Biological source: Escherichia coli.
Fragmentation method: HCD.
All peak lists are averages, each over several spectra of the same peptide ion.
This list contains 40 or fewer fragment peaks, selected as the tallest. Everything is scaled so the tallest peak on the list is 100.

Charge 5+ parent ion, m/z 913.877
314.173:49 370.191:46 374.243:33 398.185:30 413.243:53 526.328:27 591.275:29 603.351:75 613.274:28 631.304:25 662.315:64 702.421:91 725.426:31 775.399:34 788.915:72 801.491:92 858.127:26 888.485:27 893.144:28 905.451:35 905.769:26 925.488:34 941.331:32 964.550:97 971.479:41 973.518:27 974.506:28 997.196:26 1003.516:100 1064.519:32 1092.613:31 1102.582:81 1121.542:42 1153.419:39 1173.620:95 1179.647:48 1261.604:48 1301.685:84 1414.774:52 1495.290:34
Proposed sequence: AWFKLDEIQQSDKLFKPGMTVVDLGAAPGGWSQYVVTQIGGK - 90%
Modifications: none; Monoisotopic mass: 4564.3465 Da; Intensity explained: 47%; Order taken from the database: A1-F15, K16-D23, L24-A26, P28-W31, T37-Q38, I39-K42
Explained peaks: 314.173 is internal VVD, 374.243 is y4, 398.185 is internal PGGW, 603.351 is y6, 613.274 is internal PGGWSQ, 702.421 is y7, 788.915 is y15 2+, 801.491 is y8, 893.144 is b23 3+, 925.488 is b15 2+, 964.550 is y9, 973.518 is b26 3+, 997.196 is b27 3+, 1092.613 is y10, 1173.620 is b20-H2O 2+, 1179.647 is y11, 1495.290 is b27 2+